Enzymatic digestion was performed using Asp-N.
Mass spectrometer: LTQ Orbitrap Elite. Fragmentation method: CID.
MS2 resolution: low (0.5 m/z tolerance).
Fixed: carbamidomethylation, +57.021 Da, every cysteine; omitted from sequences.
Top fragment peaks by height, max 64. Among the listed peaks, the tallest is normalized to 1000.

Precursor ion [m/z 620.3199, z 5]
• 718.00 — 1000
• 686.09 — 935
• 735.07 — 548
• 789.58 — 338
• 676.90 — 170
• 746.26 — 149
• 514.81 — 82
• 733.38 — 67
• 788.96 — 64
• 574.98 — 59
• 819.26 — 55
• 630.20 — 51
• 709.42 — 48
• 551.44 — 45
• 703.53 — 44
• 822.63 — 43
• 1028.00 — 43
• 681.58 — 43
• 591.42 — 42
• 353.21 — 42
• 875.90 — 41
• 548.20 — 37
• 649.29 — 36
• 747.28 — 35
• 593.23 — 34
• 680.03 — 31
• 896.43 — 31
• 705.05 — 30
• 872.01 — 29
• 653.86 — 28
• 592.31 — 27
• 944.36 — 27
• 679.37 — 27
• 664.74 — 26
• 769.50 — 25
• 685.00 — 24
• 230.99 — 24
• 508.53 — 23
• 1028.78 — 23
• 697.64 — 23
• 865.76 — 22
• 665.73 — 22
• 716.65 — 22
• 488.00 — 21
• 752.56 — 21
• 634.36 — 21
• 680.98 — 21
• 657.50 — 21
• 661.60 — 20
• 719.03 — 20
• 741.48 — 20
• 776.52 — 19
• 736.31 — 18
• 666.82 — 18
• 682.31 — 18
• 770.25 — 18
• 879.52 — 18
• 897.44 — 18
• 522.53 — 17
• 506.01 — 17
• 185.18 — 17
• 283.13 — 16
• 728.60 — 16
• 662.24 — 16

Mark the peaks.
b2 at 230.99; y5 at 593.23; b5 at 634.36; y18^3+ at 686.09; b6 at 733.38; y19^3+ at 735.07; y13^2+ at 769.50; b7 at 896.43; b7 13C at 897.44; y18^2+ at 1028.00

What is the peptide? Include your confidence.
DDFQKVYFPAHIVEQVSPEKFKFEAV (prob. 99%)

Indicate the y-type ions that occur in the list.
y5, y13, y18 and y19.

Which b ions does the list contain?
b2, b5, b6 and b7.

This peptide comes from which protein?
Fatty acid synthase subunit beta (fas1, Q9UUG0), residues 887 to 912.

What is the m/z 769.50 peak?
The peak at m/z 769.50 comes from y13^2+, that is, the last 13 residues (EQVSPEKFKFEAV), charge 2+.